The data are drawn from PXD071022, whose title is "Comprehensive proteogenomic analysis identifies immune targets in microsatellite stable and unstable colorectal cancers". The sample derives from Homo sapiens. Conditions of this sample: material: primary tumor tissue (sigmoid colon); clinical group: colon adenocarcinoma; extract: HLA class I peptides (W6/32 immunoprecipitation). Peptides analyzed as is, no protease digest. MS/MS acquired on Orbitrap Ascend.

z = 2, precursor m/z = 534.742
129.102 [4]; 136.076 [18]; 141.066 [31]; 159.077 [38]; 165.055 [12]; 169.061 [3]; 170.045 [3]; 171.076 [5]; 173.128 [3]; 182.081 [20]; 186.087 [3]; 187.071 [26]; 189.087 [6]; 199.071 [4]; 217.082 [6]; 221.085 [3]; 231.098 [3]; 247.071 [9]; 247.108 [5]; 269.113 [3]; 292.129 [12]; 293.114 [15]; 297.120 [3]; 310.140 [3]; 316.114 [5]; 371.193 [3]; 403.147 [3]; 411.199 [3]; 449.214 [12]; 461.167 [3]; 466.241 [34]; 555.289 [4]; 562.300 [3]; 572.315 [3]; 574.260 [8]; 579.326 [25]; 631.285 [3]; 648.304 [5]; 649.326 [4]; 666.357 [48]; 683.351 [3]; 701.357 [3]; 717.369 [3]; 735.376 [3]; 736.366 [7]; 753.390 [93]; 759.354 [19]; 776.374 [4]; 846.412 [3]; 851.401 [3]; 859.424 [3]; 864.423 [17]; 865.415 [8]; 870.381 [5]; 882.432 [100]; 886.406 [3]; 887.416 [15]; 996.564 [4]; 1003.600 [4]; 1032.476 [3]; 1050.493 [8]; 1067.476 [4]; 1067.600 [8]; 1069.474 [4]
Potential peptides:
* YPQGQGQQY (confidence 90%)
Modified residues: none
Molecular formula: C47H65N13O16
Bonds covered: 4 of 8
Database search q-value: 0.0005
Protein's organism: Homo sapiens
Precursor neutral mass: 1067.469 Da
Order not fixed by the main ion series: Y1-Q5
Peak labels:
136.08: Y immonium
182.08: y1
292.13: y2-H2O
293.11: y2-NH3
310.14: y2
574.26: b5
631.29: b6
759.35: b7
870.38: b8-NH3
887.42: b8
Probably co-isolated: GEESSIRQY [z=2] - b2 187.07, b3 316.11, b4 403.15, y3 466.24, y4 579.33, y5 666.36, y6 753.39, y7 882.43